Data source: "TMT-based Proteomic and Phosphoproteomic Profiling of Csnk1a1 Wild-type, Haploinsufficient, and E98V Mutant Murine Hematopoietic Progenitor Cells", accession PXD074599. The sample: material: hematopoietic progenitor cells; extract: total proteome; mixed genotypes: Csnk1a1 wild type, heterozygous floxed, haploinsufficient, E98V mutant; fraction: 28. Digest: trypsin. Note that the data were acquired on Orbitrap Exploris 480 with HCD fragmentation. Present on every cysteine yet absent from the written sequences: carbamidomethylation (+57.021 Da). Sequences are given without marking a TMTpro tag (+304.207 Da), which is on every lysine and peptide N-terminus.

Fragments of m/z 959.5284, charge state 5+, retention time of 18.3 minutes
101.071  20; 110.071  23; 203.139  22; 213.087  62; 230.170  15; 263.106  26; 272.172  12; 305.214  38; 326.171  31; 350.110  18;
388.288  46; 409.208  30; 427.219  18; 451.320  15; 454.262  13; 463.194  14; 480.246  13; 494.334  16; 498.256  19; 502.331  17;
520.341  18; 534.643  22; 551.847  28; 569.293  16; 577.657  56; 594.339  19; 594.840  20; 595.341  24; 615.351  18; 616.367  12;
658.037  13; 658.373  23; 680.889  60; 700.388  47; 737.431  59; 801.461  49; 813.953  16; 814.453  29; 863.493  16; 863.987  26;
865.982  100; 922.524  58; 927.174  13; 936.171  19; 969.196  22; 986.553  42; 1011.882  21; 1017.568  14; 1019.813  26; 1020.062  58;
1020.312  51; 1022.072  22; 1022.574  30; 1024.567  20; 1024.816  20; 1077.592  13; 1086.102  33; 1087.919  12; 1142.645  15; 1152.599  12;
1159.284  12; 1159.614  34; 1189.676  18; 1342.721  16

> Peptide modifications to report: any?
None.

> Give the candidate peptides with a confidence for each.
KLHDEEIQELQAQIQEQHVQIDVDVSKPDLTAAL (0.99)

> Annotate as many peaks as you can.
| m/z | ion |
|---|---|
| 101.071 | Imm-Q |
| 110.071 | Imm-H |
| 203.139 | y2 |
| 213.087 | internal PD |
| 305.214 | tag ion |
| 326.171 | internal PDL |
| 427.219 | internal PDLT |
| 454.262 | b6³⁺ |
| 494.334 | b3²⁺ |
| 498.256 | internal PDLTA |
| 502.331 | internal SK-H2O |
| 520.341 | internal SK |
| 534.643 | b8³⁺ |
| 551.847 | b4²⁺ |
| 569.293 | internal PDLTAA |
| 577.657 | b9³⁺ |
| 615.351 | b10³⁺ |
| 616.367 | b5²⁺ |
| 658.037 | b11³⁺ |
| 658.373 | b11³⁺ isotope |
| 680.889 | b6²⁺ |
| 700.388 | y7 |
| 737.431 | b7²⁺ |
| 801.461 | b8²⁺ |
| 865.982 | b9²⁺ |
| 922.524 | b10²⁺ |
| 936.171 | b18³⁺ |
| 969.196 | b19³⁺ |
| 986.553 | b11²⁺ |
| 1011.882 | b20³⁺ |
| 1022.072 | b12²⁺ |
| 1022.574 | b12²⁺ isotope |
| 1077.592 | b13-NH3²⁺ |
| 1086.102 | b13²⁺ |
| 1087.919 | b22³⁺ |
| 1142.645 | b14²⁺ |
| 1159.284 | b24³⁺ |
| 1159.614 | b24³⁺ isotope |

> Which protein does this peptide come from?
Vimentin (Vim, P20152), residues 236 to 269.

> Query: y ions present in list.
y2 and y7.

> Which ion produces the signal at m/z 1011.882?
Peak m/z 1011.882 -> b20³⁺: the first 20 residues (KLHDEEIQELQAQIQEQHVQ), charge 3+.